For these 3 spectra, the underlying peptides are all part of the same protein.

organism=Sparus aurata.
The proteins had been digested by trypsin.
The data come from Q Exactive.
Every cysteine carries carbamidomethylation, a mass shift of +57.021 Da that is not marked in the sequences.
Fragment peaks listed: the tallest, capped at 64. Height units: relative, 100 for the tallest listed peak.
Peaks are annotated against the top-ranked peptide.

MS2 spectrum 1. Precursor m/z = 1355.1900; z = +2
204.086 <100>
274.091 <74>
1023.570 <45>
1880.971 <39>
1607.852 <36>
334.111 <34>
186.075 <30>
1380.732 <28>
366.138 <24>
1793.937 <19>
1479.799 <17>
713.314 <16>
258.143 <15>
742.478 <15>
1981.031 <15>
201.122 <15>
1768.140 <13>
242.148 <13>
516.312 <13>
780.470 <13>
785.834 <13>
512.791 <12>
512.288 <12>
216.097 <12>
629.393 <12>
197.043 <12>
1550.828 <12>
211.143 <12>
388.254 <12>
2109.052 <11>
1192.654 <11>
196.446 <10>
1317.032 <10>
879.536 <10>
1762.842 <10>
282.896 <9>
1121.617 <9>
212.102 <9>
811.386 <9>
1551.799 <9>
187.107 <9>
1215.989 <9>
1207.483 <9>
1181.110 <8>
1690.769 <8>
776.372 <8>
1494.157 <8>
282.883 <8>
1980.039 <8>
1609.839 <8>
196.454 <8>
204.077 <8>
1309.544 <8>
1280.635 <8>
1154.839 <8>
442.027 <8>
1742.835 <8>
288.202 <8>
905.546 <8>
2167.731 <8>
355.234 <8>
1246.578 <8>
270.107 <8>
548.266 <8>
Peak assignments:
- 388.254: y3
- 516.312: y4
- 629.393: y5
- 742.478: y6
- 905.546: y7
- 1121.617: y9
- 1192.654: y10
- 1380.732: y12
- 1479.799: y13
- 1550.828: y14
- 1607.852: y15
- 1793.937: y16
- 1880.971: y17
- 1980.039: y18
- 258.143: y2-NH3
- 270.107: b3-NH3
- 713.314: b7-NH3
- 811.386: b8-H2O
- 355.234: int LLQ
- 1981.031: y18 M+1
Best candidate: ANTNSLEVSWGAVSTADTYLLQLQK - 99%

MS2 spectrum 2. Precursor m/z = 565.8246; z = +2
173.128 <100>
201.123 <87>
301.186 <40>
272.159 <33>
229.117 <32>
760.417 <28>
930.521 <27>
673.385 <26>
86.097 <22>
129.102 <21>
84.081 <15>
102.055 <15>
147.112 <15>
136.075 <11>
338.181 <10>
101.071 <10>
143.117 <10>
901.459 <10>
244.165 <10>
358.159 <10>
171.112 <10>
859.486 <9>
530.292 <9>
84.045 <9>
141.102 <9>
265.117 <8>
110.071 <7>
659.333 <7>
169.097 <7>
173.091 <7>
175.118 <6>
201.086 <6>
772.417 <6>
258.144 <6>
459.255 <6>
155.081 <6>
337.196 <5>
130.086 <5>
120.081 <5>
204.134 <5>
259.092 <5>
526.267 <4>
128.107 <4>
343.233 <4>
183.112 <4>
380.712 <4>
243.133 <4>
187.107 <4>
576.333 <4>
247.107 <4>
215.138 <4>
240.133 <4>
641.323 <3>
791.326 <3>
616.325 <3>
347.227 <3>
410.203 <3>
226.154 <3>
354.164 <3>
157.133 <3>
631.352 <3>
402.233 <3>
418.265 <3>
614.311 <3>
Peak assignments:
- 147.112: y1
- 347.227: y3
- 418.265: y4
- 576.333: y6
- 673.385: y7
- 337.196: y7(2+)
- 760.417: y8
- 380.712: y8(2+)
- 859.486: y9
- 930.521: y10
- 201.123: b2
- 272.159: b3
- 129.102: y1-H2O
- 130.086: y1-NH3
- 183.112: b2-H2O
- 173.128: a2
- 244.165: a3
- 143.117: int VA-CO
- 155.081: int PG
- 169.097: int VS-H2O
- 171.112: int VA
- 173.091: int TA
- 187.107: int VS
- 240.133: int AVS-H2O
- 258.144: int AVS
- 84.081: imm(K-NH3)
Best candidate: TVAVSPGTATVK - 99%
Likely co-fragmented peptide: VEELEAGTPGK (2+, m/z 565.29): y2 204.134, b2 229.117, y3 301.186, b3 358.159, y4 402.233, y5 459.255, y6 530.292, y7 659.333, y8 772.417, y9 901.459

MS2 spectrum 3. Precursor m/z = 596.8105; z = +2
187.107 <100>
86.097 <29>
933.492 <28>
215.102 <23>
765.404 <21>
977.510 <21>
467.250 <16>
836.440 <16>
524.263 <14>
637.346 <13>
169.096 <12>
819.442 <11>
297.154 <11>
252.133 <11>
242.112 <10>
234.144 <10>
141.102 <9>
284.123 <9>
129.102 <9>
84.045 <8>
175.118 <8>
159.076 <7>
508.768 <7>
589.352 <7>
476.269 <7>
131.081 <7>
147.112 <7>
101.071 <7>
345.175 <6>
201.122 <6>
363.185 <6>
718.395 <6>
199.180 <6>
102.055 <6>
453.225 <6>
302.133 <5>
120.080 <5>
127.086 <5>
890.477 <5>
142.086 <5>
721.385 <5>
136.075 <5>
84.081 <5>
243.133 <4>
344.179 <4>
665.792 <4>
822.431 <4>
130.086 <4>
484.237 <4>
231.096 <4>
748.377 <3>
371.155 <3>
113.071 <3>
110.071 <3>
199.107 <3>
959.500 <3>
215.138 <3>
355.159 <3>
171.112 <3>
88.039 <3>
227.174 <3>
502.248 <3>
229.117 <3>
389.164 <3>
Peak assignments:
- 175.118: y1
- 453.225: y3
- 524.263: y4
- 637.346: y5
- 765.404: y6
- 836.440: y7
- 933.492: y8
- 467.250: y8(2+)
- 159.076: b2
- 748.377: y6-NH3
- 508.768: y9-H2O(2+)
- 242.112: b3-H2O
- 131.081: a2
- 297.154: int PAQ
- 84.045: imm(Q-NH3)
- 86.097: imm(L/I)
- 101.071: imm(Q)
- 120.080: imm(F)
Best candidate: ASTPAQLAFMR - 99%
Likely co-fragmented peptide: DVSATELLESK (2+, m/z 596.31): y1 147.112, b2 215.102, y2 234.144, b3 302.133, y3 363.185, y4 476.269, y5 589.352, y6 718.395, y7 819.442, y8 890.477, y9 977.510

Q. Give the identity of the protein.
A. Host cell factor 1 (hcfc1a, A0A671W569).